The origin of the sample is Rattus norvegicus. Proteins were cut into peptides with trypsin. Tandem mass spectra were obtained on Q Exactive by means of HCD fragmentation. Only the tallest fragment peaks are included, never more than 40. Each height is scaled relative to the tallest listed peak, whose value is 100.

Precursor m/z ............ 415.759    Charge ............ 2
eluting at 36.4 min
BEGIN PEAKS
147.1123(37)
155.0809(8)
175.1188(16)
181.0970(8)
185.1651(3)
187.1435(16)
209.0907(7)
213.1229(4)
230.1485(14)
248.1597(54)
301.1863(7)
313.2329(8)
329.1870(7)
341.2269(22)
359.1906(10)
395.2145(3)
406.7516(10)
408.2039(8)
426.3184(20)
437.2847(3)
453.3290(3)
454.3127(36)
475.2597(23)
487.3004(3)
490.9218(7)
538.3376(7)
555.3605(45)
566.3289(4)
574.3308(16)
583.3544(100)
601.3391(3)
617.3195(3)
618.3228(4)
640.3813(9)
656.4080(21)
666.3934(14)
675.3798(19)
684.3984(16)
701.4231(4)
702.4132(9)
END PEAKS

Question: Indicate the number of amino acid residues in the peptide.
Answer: It contains 7 residues.

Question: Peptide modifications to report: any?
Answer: No, nothing to report.

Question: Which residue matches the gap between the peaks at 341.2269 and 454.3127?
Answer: A residue mass of 113.0841, that of leucine or isoleucine (L/I), matches the observed gap of 113.0858.

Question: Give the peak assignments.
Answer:
  147.1123 y1
  230.1485 y2-H2O
  248.1597 y2
  313.2329 a3
  341.2269 b3
  359.1906 y3-H2O
  406.7516 parent-H2O++
  426.3184 a4
  437.2847 b4-NH3
  454.3127 b4
  555.3605 a5
  566.3289 b5-NH3
  583.3544 b5
  656.4080 a6
  666.3934 b6-H2O
  684.3984 b6

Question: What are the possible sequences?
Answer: RALIETK - very likely; alternatively RALLETK - long shot
The sequence fits with Ile and with Leu.